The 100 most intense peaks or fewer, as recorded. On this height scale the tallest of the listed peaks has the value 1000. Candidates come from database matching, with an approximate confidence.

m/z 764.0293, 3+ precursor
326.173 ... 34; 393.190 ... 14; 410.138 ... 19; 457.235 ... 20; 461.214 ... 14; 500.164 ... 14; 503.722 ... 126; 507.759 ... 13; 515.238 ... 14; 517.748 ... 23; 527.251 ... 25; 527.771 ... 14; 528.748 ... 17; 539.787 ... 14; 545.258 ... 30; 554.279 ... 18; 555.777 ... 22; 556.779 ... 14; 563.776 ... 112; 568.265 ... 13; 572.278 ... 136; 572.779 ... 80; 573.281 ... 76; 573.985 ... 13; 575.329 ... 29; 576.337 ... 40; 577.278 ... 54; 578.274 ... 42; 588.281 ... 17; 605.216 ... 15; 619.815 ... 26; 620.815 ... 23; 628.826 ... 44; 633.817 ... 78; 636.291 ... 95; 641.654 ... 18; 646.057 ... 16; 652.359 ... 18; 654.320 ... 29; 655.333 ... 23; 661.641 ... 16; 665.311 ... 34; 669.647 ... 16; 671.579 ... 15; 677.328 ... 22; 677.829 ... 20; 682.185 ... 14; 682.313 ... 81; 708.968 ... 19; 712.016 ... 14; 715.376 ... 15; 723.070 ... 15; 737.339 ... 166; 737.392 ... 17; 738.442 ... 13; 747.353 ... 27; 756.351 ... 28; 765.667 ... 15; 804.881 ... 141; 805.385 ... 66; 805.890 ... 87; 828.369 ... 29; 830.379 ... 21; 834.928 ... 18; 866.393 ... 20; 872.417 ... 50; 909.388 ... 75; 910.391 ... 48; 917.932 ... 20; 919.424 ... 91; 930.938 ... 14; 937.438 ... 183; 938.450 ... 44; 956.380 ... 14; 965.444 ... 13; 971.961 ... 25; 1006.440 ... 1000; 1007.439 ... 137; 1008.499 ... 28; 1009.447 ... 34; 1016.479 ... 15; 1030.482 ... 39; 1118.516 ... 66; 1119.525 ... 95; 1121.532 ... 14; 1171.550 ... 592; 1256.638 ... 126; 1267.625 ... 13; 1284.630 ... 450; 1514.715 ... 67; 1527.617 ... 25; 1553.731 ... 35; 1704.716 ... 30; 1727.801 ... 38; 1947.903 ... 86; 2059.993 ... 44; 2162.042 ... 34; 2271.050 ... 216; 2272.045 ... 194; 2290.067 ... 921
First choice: ETINSHPSAPHLPGDTPC[+57.0215]FGR [very high]
Formula: C98H148N30O32S; Matched intensity: 71%; Backbone bonds with an ion: 12 of 20; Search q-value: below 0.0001; Observed mass: 2289.066 Da
Identified fragments: b3-H2O = 326.173, int HPSA = 393.190, y9²⁺ = 503.722, b10²⁺ = 517.748, b5-H2O = 527.251, b5 = 545.258, b11-H2O²⁺ = 577.278, b12-H2O²⁺ = 633.817, y5 = 636.291, a6 = 654.320, y12²⁺ = 677.328, y12²⁺ isotope = 677.829, b6 = 682.313, y6 = 737.339, y14-H2O²⁺ = 747.353, y14²⁺ = 756.351, y15²⁺ = 804.881, y15²⁺ isotope = 805.385, y15²⁺ 2nd isotope = 805.890, b8 = 866.393, y8 = 909.388, y8 isotope = 910.391, b9-H2O = 919.424, b9 = 937.438, b9 isotope = 938.450, y18-NH3²⁺ = 965.444, y9 = 1006.440, y9 isotope = 1007.439, b10-H2O = 1016.479, y19²⁺ = 1030.482, y10 = 1119.525, b11 = 1171.550, a12 = 1256.638, b12 = 1284.630, b15 = 1553.731, y16-H2O = 1727.801, y19 = 2059.993, parent = 2290.067

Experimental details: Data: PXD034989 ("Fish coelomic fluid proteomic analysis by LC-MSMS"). The study characterises the proteome of rainbow trout coelomic fluid and looks for proteins that explain why salmonid eggs stay viable after ovulation. Coelomic fluid from three salmonid species was compared with ovarian fluid from non-salmonid fishes. Rainbow trout coelomic fluid was also fractionated by gel filtration and anion exchange, and the fractions that preserved egg viability were analysed. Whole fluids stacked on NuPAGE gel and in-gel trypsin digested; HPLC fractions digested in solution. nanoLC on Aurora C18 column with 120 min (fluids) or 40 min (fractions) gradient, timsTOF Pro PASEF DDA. Protease for the digest: trypsin. Instrument for these spectra: timsTOF Pro.